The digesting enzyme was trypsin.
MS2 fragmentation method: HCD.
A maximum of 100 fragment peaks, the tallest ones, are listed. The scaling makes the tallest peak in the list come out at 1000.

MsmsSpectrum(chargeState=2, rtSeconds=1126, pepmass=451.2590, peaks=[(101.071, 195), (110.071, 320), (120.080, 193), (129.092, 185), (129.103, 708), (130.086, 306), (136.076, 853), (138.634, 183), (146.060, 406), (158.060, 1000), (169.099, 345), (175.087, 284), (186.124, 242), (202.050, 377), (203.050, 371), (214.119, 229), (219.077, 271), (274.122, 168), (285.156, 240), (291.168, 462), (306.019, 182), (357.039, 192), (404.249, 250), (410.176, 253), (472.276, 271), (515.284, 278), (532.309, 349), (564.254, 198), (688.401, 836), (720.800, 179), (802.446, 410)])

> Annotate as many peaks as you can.
291.168 -> y3, 404.249 -> y4, 532.309 -> y5, 688.401 -> y7, 802.446 -> y8, 214.119 -> b2, 129.103 -> y1-H2O, 130.086 -> y1-NH3, 515.284 -> y5-NH3, 186.124 -> a2, 285.156 -> GVQ internal, 101.071 -> imm(Q)

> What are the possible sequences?
1. VNGVQLGSK - 99%

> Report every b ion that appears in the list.
b2.